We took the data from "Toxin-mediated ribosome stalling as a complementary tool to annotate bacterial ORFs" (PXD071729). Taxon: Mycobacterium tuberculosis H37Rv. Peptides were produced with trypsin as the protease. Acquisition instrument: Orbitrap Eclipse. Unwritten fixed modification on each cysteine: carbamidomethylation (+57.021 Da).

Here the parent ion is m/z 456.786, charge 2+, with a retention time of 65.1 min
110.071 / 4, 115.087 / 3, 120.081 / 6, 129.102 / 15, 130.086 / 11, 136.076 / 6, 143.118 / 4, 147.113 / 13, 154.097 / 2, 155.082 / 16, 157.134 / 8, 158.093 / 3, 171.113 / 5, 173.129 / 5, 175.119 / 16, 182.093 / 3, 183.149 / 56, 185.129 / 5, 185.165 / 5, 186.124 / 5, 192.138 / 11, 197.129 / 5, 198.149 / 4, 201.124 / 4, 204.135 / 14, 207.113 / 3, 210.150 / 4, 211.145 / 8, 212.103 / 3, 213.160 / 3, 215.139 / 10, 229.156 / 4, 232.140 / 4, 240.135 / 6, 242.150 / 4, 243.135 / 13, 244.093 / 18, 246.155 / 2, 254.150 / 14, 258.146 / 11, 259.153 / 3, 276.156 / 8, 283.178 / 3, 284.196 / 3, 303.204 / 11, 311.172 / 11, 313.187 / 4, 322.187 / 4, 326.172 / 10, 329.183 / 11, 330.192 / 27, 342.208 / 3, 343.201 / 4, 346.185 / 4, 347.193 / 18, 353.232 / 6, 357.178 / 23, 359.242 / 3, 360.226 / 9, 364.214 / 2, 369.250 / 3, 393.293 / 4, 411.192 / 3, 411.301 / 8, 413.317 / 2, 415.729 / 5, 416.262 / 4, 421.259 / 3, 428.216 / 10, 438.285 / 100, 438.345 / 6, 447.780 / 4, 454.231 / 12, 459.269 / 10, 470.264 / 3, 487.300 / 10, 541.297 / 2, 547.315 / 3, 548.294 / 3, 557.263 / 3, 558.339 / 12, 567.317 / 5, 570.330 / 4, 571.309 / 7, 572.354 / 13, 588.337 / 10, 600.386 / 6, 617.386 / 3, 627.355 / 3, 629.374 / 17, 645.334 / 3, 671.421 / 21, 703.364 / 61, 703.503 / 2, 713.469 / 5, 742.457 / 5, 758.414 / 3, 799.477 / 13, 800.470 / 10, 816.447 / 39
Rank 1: LGLAAQLAR
Confidence: 0.90
Modifications: none | Calculated mass: 911.5553 Da | Share of listed intensity explained: 10% | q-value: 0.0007 | Protein match: Uncharacterized protein Rv2850c (Rv2850c, P9WPR3) | Residues: 596-604 | Protein's organism: Mycobacterium tuberculosis | Neutral mass: 911.557 Da
Annotation:
  629.374 y6+
  175.119 y1+
  799.477 y8+
  558.339 y5+
  487.300 y4+
  742.457 y7+
  171.113 b2+
  143.118 a2+
  447.780 p-H2O++
  284.196 b3+
  158.093 y1-NH3+
  359.242 y3+
  246.155 y2+